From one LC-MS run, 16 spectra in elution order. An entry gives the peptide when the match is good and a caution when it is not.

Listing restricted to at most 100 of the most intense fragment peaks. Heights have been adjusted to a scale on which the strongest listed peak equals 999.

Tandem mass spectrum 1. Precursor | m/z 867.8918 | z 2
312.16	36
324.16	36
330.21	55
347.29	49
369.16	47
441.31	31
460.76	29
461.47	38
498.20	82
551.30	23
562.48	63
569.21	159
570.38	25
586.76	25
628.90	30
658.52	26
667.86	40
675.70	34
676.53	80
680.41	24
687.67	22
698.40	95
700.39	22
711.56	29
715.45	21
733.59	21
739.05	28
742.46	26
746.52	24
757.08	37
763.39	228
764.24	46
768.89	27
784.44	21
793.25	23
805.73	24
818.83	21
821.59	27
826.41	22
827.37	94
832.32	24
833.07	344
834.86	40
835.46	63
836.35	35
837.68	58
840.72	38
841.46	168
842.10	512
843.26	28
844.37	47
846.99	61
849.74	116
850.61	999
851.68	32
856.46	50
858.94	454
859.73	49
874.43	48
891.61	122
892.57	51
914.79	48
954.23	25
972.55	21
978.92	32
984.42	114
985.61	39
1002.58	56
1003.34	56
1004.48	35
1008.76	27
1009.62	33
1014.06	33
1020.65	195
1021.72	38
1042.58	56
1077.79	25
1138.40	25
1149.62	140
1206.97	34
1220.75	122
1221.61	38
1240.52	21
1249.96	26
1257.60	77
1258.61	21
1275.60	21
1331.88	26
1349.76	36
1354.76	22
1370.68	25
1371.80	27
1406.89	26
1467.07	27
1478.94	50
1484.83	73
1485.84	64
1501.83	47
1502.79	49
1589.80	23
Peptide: [Carbamidomethyl]-QAEEAEEQSNTNLSK
Est. probability: 40%
Not ruled out: QAE[Carbamidomethyl]EAEEQSNTNLSK (20%); QAEE[Carbamidomethyl]AEEQSNTNLSK (10%)
Peaks accounted for (first sequence):
y3 +LSK	347.29
y4 +N	461.47
y5 +T	562.48
y6 +N	676.53
y7 +S	763.39
y8 +Q	891.61
y9 +E	1020.65
y10 +E	1149.62
y11 +A	1220.75
y12 +E	1349.76
b6	715.45
b7 +E	844.37
b8 +Q	972.55
b13	1501.83
y6-H2O	658.52
y7-NH3	746.52
y9-H2O	1002.58
b4-NH3	498.20
b5-NH3	569.21
b6-NH3	698.40
b7-H2O	826.41
b7-NH3	827.37
b9-NH3	1042.58
b11-NH3	1257.60
b12-H2O	1370.68
b13-NH3	1484.83
precursor-H2O++	858.94
b5-NH3 M+1	570.38
y7 M+1	764.24
y8 M+1	892.57
y9 M+1	1021.72
y11 M+1	1221.61
b11-NH3 M+1	1258.61
b13-NH3 M+1	1485.84
b13 M+1	1502.79

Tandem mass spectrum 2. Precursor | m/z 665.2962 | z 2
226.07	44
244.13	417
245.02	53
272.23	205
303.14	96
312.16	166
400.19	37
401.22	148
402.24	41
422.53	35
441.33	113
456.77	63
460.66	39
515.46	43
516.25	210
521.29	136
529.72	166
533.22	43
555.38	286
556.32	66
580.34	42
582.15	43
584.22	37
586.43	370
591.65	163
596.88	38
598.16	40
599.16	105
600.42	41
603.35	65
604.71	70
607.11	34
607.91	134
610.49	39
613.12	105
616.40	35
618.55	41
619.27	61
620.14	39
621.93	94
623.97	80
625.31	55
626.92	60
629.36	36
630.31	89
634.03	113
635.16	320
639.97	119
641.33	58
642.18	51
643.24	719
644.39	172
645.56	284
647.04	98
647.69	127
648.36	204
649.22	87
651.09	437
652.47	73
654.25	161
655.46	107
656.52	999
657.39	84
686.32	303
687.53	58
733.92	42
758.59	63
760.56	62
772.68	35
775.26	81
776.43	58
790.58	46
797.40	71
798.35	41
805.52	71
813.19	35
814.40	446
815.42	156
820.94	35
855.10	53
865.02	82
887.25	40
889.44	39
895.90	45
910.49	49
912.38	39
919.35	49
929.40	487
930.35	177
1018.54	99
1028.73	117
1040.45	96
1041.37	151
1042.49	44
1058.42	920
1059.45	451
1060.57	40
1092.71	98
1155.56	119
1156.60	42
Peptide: [Carbamidomethyl]-TLEDQMNEHR
Est. probability: 70%
Peaks accounted for:
y2 +HR	312.16
y3 +E	441.33
y4 +N	555.38
y5 +M	686.32
y6 +Q	814.40
y7 +D	929.40
y8 +E	1058.42
y8++	529.72
y9++ +L	586.43
b2 +[Carbamidomethyl]-TL	272.23
b3 +E	401.22
b4 +D	516.25
b6 +QM	775.26
b7 +N	889.44
b8 +E	1018.54
b9 +H	1155.56
y6-NH3	797.40
y7-NH3	912.38
y8-H2O	1040.45
a2	244.13
precursor-H2O++	656.52
b3 M+1	402.24
y4 M+1	556.32
y6-NH3 M+1	798.35
y6 M+1	815.42
y7 M+1	930.35
y8 M+1	1059.45
b9 M+1	1156.60

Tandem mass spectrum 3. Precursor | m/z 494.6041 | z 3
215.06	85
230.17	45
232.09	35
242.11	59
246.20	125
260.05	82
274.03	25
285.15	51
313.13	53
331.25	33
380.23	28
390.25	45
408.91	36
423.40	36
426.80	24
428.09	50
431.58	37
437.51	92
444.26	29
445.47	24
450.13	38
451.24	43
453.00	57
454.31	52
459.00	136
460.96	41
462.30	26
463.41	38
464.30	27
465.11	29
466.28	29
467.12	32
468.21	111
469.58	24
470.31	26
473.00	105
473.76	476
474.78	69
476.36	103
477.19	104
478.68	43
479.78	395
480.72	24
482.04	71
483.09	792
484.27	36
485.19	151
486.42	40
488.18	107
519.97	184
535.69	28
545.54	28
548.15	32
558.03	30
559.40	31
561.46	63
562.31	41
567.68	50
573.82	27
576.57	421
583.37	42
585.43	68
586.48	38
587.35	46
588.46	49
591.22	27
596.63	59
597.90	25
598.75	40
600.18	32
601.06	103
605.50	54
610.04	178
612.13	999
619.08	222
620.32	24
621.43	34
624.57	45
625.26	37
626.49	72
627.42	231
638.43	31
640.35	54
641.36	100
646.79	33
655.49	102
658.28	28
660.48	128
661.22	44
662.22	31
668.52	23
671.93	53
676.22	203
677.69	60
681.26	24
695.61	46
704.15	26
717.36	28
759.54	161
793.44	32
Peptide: [Carbamidomethyl]-DSALSTHKPIEVK
Est. probability: 55%
Not ruled out: D[Carbamidomethyl]SALSTHKPIEVK (35%)
Peaks accounted for (first sequence):
y2 +VK	246.20
y4 +IE	488.18
y5 +P	585.43
y8++ +THK	476.36
y9++ +S	519.97
y10++ +L	576.57
y11++ +A	612.13
y12++ +S	655.49
y12+++	437.51
b2 +[Carbamidomethyl]-DS	260.05
b4 +AL	444.26
b11++	619.08
b11-H2O++	610.04

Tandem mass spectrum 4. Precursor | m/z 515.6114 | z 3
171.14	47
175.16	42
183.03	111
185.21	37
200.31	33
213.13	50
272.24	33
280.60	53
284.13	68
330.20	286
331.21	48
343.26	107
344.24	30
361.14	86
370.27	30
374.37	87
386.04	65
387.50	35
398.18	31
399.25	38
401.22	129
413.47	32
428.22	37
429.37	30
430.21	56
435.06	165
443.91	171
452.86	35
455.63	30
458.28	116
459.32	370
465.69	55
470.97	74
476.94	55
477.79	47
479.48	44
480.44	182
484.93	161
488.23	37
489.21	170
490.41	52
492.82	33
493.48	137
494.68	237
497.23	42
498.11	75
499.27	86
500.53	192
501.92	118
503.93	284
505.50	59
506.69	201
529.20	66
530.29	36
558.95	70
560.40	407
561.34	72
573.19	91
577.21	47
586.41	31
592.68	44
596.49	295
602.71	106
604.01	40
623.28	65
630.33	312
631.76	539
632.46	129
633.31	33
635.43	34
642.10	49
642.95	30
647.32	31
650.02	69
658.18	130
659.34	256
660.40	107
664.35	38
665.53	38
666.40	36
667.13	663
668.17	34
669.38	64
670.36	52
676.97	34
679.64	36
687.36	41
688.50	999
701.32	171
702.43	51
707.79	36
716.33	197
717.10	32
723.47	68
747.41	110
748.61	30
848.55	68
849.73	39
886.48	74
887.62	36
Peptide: VLSKANSE[Carbamidomethyl]VAQWR
Est. probability: 35%
Not ruled out: VLSK[Carbamidomethyl]ANSEVAQWR (35%)
Peaks accounted for (first sequence):
y1 +R	175.16
y2 +W	361.14
y3 +Q	489.21
y4 +A	560.40
y5 +V	659.34
y5++	330.20
y11++	667.13
b2 +VL	213.13
b4 +SK	428.22
b5 +A	499.27
b8 +NSE[Carbamidomethyl]	886.48
b8++	443.91
b9++ +V	493.48
y2-H2O	343.26
y3 M+1	490.41
y4 M+1	561.34
y5 M+1	660.40
b8 M+1	887.62

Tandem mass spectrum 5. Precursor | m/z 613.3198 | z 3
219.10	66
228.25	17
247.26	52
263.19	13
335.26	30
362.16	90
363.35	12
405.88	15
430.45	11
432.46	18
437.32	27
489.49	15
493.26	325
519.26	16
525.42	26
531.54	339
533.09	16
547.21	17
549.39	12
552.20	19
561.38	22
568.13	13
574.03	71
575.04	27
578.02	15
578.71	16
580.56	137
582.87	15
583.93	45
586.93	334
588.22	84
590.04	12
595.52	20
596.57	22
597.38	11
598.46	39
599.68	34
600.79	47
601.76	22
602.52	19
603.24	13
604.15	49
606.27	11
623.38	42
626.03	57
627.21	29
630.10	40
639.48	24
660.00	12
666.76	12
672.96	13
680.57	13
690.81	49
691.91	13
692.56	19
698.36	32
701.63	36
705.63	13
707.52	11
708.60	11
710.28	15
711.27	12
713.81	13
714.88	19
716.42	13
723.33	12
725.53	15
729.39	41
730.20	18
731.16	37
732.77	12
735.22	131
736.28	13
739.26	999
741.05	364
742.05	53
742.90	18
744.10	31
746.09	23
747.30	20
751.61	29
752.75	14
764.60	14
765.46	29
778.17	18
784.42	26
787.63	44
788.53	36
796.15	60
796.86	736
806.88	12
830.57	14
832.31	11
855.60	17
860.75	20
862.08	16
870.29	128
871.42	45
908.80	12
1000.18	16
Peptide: VFDPEGK[Carbamidomethyl]GSLKADYVR
Est. probability: 50%
Not ruled out: VFDPEGKGSLK[Carbamidomethyl]ADYVR (20%)
Peaks accounted for (first sequence):
y3 +YVR	437.32
y5 +AD	623.38
y6 +K	751.61
y11++	626.03
y13++ +PE	739.26
y13+++	493.26
y14++ +D	796.86
y14+++	531.54
y15++ +F	870.29
y15+++	580.56
b2 +VF	247.26
b3 +D	362.16
b5 +PE	588.22
b3 M+1	363.35
y6 M+1	752.75

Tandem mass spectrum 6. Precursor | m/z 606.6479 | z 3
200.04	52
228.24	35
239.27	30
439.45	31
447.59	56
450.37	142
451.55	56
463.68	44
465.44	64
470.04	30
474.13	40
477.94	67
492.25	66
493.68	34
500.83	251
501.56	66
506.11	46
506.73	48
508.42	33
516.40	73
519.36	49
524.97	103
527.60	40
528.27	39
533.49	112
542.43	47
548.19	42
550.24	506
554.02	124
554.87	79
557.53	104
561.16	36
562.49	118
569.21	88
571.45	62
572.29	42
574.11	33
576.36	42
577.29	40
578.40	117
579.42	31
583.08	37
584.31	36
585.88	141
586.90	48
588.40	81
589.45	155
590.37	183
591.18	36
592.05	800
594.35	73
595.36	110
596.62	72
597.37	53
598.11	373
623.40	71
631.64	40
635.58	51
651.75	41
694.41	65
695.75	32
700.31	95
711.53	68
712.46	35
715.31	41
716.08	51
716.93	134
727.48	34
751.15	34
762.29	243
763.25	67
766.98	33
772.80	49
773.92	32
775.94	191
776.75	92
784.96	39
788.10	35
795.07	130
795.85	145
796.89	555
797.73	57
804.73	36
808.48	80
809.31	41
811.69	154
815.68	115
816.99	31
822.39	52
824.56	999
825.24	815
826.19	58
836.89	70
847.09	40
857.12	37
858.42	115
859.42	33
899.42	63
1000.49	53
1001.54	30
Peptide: [Carbamidomethyl]-IPEGEKVDFDDIQKK
Est. probability: 85%
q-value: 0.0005
Protein's organism: Mus musculus
Peaks accounted for:
y4	516.40
y13++	775.94
y14++ +P	824.56
y14+++	550.24

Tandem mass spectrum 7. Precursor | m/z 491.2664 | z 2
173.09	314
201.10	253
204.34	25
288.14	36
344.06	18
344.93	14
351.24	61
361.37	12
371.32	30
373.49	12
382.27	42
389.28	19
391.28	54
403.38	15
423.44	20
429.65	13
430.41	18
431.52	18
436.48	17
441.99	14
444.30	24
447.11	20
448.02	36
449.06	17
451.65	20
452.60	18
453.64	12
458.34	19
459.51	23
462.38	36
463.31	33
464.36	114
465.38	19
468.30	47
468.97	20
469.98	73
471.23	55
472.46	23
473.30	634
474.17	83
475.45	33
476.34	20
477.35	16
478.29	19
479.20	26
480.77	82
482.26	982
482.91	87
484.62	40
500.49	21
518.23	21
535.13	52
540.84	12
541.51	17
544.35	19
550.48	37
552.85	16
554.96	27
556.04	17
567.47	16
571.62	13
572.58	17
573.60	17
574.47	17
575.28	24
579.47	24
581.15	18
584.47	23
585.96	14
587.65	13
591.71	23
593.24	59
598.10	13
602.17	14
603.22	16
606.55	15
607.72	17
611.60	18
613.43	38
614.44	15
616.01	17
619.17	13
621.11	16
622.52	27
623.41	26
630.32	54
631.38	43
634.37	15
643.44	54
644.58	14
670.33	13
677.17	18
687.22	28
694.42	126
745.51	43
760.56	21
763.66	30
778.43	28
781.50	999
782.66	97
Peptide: unidentified

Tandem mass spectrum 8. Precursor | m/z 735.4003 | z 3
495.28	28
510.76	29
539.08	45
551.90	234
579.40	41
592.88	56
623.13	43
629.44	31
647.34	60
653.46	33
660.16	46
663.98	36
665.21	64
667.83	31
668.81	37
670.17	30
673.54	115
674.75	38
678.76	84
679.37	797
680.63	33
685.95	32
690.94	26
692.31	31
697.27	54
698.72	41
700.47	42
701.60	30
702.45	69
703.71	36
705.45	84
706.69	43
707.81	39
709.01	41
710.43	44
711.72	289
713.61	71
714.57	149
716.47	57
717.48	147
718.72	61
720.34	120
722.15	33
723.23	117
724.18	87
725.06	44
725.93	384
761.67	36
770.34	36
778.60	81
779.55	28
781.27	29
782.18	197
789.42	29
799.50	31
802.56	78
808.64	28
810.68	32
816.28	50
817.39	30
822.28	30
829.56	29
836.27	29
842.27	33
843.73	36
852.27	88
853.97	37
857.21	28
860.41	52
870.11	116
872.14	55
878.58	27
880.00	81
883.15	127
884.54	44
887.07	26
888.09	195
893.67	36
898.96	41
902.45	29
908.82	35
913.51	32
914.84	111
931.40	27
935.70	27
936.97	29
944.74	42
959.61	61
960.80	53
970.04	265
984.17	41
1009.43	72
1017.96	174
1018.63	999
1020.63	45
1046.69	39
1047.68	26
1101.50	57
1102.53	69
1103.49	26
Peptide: unidentified

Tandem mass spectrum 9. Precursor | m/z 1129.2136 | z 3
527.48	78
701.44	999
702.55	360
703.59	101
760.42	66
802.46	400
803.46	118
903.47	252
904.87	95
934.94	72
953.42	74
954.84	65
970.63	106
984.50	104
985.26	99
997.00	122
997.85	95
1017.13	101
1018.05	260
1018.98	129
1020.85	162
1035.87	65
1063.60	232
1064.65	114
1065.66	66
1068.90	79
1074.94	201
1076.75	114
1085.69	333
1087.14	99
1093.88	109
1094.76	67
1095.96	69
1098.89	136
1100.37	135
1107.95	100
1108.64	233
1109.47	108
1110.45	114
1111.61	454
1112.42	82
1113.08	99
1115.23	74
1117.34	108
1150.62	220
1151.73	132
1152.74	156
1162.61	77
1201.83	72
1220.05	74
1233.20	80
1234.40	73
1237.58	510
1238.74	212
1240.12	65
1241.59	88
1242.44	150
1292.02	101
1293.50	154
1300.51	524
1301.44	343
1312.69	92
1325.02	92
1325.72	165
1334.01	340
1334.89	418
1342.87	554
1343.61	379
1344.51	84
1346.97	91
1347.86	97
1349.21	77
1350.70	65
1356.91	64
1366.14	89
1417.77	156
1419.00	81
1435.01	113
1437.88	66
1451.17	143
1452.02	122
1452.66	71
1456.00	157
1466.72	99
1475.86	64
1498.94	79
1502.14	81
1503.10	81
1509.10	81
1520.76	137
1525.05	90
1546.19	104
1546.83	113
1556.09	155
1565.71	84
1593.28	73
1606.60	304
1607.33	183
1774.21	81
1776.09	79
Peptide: SAVLISSKPGC[Carbamidomethyl]FVAGADINM[Oxidation]LSSC[Carbamidomethyl]TTPQEATR at M+1
Est. probability: 90%
Protein's organism: Mus musculus
Peaks accounted for:
y6	701.44
y7 +T	802.46
y8 +T	903.47
y9 +C[Carbamidomethyl]	1063.60
y10 +S	1150.62
y11 +S	1237.58
y12 +L	1350.70
y18++	984.50
y24++	1300.51
y27++ +SSK	1451.17
b14	1417.77
b20++	1018.05
b21++ +L	1074.94
b24++ +SSC[Carbamidomethyl]	1241.59
b26++ +TT	1342.87
y28-H2O++	1498.94
b23-H2O++	1152.74
y6 M+1	702.55
y7 M+1	803.46
y9 M+1	1064.65
y10 M+1	1151.73
y11 M+1	1238.74

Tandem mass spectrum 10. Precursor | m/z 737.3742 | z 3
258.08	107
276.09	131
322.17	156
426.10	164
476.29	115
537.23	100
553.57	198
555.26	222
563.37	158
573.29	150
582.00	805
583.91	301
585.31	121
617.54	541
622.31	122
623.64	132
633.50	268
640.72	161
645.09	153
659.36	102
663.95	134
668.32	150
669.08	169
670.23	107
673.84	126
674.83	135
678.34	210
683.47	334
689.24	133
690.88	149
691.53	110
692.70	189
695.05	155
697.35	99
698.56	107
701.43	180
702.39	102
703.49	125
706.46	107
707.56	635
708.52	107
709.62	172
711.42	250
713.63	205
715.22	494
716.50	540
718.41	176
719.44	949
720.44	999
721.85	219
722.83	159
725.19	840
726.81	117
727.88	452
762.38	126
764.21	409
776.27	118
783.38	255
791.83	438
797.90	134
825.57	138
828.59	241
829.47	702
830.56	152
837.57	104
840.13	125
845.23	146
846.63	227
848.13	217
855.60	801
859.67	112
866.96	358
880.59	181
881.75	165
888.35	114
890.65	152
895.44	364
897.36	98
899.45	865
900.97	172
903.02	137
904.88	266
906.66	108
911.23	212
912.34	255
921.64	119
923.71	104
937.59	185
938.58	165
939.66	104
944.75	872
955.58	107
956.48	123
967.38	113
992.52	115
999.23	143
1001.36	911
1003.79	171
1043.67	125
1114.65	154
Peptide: AHLVFDFHQ[Deamidated]AVDGLQEVQR
Est. probability: 95%
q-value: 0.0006
Protein's organism: Mus musculus
Peaks accounted for:
y5	659.36
y7 +GL	829.47
y8 +D	944.75
y9 +V	1043.67
y10 +A	1114.65
y11++ +Q[Deamidated]	622.31
y15++	895.44
y17++ +LV	1001.36
b3 +AHL	322.17
b6 +VFD	683.47

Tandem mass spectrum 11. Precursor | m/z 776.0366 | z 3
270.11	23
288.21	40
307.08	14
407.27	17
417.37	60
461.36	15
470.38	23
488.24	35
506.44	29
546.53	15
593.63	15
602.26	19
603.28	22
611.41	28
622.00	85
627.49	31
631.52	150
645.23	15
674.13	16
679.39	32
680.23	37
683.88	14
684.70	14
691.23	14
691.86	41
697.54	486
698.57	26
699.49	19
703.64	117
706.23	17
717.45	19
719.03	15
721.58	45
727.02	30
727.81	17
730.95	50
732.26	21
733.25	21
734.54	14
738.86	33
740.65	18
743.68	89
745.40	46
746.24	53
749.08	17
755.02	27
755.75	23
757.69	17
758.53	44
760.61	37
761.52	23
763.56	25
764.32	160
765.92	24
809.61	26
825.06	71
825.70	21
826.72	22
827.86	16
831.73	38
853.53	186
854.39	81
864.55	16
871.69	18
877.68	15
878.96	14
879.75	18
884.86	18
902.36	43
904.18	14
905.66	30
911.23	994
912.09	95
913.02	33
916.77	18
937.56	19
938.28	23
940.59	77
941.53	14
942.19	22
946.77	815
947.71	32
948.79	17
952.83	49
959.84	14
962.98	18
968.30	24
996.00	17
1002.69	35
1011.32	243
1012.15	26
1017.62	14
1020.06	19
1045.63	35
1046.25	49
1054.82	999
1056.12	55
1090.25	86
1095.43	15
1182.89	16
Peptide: FASEAN[Deamidated]GYQDNIARLEEEIR
Est. probability: 90%
Protein's organism: Mus musculus
Peaks accounted for:
y10++	622.00
y11++ +D	679.39
y12++ +Q	743.68
y13++ +Y	825.06
y14++ +G	853.53
y15++ +N[Deamidated]	911.23
y16++ +A	946.77
y16+++	631.52
y18++ +SE	1054.82
y18+++	703.64
y19++ +A	1090.25
b13++	691.86
y18-H2O+++	697.54
b5-H2O	488.24
b6-H2O	603.28
y17++ or b18-H2O++	1011.32

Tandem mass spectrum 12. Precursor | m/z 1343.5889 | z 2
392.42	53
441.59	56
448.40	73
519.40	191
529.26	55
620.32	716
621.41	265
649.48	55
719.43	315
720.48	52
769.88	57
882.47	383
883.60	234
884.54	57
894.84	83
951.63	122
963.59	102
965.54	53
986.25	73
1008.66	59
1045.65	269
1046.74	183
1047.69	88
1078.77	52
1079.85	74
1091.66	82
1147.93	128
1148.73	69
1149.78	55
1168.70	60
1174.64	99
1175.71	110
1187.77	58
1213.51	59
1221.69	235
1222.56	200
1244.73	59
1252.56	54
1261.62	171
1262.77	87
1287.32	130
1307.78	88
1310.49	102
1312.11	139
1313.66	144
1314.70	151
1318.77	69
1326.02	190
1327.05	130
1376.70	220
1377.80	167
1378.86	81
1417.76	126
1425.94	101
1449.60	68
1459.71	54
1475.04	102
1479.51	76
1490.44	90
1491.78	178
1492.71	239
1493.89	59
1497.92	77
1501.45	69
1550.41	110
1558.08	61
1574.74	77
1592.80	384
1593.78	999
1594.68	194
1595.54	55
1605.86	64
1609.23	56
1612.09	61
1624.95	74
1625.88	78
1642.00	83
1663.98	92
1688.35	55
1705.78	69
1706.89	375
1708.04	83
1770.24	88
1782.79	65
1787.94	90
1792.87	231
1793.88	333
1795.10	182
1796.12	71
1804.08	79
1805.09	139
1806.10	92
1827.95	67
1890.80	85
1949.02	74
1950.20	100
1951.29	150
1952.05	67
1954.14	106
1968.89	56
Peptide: IMFIN[Deamidated]NC[Carbamidomethyl]SLTDDSEYYVTAGDEK
Est. probability: 50%
Not ruled out: IMFINN[Deamidated]C[Carbamidomethyl]SLTDDSEYYVTAGDEK (40%)
Protein's organism: Mus musculus
Peaks accounted for (first sequence):
y4	448.40
y5 +A	519.40
y7 +VT	719.43
y8 +Y	882.47
y9 +Y	1045.65
y10 +E	1174.64
y11 +S	1261.62
y12 +D	1376.70
y13 +D	1491.78
y14 +T	1592.80
y15 +L	1705.78
y16 +S	1792.87
y19++ +N[Deamidated]NC[Carbamidomethyl]	1091.66
y21++ +FI	1221.69
y22++ +M	1287.32
b3 +IMF	392.42
b11	1310.49
b12 +D	1425.94
b14 +SE	1642.00
y11-NH3	1244.73
y14-H2O	1574.74
b8-H2O	963.59
b15-NH3	1787.94
y6 or b5	620.32
y7 M+1	720.48
y8 M+1	883.60
y9 M+1	1046.74
y11 M+1	1262.77
y12 M+1	1377.80

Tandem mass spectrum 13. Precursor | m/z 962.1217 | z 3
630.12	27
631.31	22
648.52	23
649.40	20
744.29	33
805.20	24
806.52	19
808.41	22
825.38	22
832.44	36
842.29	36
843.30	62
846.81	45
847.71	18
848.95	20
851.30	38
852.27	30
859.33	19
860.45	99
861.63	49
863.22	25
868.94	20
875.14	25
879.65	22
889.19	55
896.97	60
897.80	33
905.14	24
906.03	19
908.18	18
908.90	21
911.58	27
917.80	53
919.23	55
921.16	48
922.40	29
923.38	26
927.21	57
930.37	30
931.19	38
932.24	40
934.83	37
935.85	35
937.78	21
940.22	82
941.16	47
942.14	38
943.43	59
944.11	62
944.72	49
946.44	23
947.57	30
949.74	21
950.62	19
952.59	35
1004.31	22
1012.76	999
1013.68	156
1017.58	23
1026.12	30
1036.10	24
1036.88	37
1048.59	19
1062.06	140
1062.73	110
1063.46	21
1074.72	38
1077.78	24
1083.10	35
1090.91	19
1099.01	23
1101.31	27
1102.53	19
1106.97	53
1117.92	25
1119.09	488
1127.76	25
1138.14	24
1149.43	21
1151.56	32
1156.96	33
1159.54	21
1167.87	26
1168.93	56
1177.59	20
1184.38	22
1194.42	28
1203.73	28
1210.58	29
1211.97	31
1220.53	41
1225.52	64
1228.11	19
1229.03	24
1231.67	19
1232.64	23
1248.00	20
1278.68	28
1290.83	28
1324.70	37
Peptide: SSEMNVLVPQDDDYREFPIPEQ[Deamidated]FK
Est. probability: 50%
Not ruled out: SSEMN[Deamidated]VLVPQDDDYREFPIPEQFK (25%)
Peaks accounted for (first sequence):
y16++	1012.76
y17++ +V	1062.73
y18++ +L	1119.09
b8	860.45
b16++	940.22
b18++ +FP	1062.06
b8 M+1	861.63

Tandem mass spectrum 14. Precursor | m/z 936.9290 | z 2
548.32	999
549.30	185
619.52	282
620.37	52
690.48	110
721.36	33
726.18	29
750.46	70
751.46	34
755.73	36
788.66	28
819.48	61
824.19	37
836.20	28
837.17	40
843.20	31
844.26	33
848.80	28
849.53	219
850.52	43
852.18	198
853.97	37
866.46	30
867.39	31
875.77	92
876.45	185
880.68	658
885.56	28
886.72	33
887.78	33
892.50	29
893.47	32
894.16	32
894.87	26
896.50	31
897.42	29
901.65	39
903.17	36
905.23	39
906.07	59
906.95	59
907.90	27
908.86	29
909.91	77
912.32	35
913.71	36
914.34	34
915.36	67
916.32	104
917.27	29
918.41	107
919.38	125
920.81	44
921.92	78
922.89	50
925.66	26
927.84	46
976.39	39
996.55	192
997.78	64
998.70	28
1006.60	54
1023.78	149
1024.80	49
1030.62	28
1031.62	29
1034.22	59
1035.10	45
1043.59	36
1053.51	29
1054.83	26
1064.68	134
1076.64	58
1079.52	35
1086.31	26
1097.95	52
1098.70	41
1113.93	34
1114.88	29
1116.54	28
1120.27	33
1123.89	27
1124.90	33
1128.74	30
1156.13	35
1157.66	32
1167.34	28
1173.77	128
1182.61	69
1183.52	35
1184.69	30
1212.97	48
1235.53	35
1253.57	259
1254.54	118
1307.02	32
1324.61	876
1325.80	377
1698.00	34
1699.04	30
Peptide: no peptide assigned

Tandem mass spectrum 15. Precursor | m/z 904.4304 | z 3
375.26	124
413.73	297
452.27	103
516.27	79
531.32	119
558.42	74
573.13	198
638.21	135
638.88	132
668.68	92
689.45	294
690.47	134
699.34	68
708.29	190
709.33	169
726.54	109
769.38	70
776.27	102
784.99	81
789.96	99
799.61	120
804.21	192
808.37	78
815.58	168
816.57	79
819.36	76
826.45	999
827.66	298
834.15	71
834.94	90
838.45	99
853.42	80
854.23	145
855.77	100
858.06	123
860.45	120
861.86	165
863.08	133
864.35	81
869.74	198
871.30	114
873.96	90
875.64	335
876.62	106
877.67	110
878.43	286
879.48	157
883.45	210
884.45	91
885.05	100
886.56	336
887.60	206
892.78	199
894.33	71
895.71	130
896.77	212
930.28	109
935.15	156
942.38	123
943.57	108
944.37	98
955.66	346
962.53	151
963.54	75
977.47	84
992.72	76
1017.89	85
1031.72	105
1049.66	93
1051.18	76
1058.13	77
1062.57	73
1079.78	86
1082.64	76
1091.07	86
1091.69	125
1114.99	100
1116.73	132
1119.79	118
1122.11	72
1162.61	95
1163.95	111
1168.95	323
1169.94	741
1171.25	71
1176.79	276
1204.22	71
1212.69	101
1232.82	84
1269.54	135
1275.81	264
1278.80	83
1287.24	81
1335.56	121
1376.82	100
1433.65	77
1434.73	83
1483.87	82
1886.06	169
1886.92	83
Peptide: [Carbamidomethyl]-HGGEDYVFSLLTGYC[Carbamidomethyl]EPPTGVSLR
Est. probability: 30%
Not ruled out: H[Carbamidomethyl]GGEDYVFSLLTGYC[Carbamidomethyl]EPPTGVSLR (25%); HGGED[Carbamidomethyl]YVFSLLTGYC[Carbamidomethyl]EPPTGVSLR (10%); HGGE[Carbamidomethyl]DYVFSLLTGYC[Carbamidomethyl]EPPTGVSLR (10%)
Peaks accounted for (first sequence):
y3 +SLR	375.26
y5 +GV	531.32
y8 +PPT	826.45
y9 +E	955.66
y10++ +C[Carbamidomethyl]	558.42
y11 +Y	1278.80
y12++ +G	668.68
y16++	875.64
b7	815.58
b8 +F	962.53
b9 +S	1049.66
b10 +L	1162.61
b11 +L	1275.81
b12 +T	1376.82
b13 +G	1433.65
b16 +YC[Carbamidomethyl]E	1886.06
b19++ +PPT	1091.07
b20++ +G	1119.79
b21++ +V	1168.95
b22++ +S	1212.69
b23++ +L	1269.54
b18-H2O++ or b9-H2O	1031.72
b7 M+1	816.57
b8 M+1	963.54
b13 M+1	1434.73
b16 M+1	1886.92

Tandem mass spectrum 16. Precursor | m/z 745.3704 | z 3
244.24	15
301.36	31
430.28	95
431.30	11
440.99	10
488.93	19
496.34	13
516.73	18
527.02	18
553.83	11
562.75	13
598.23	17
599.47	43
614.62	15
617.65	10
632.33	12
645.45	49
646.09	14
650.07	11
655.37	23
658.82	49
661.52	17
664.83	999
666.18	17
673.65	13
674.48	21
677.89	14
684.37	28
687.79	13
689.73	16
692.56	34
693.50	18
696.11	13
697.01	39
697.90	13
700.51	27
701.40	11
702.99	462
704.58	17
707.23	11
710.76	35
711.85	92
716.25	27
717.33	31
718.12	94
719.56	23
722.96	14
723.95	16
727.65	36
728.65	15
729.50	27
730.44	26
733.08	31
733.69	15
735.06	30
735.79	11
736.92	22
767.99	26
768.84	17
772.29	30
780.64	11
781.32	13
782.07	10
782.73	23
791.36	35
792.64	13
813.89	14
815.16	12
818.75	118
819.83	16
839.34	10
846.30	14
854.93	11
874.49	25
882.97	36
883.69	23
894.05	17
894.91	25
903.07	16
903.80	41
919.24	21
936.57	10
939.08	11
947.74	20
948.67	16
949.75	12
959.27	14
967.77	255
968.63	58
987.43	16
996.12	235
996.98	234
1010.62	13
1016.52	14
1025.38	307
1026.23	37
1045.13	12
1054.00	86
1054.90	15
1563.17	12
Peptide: GADPEETILNAFK[Carbamidomethyl]VFDPEGK
Est. probability: 70%
Peaks accounted for:
y4	430.28
y6 +FD	692.56
y7 +V	791.36
y12++	711.85
y13++ +I	767.99
y14++ +T	818.75
y15++ +E	882.97
y16++ +E	947.74
y17++ +P	996.12
y17+++	664.83
y18++ +D	1054.00
y18+++	702.99
b6	599.47
b7 +T	700.51
b14++	772.29
y6-H2O	674.48
y4 M+1	431.30
y6 M+1	693.50
b7 M+1	701.40

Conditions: Material from Mus musculus was analysed. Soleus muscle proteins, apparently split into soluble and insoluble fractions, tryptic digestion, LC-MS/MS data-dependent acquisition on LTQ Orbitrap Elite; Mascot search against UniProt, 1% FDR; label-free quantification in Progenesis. Peptides were produced with trypsin as the protease. Mass spectrometer LTQ Orbitrap Elite, fragmentation CID. Expect fragment mass errors of up to 0.5 m/z.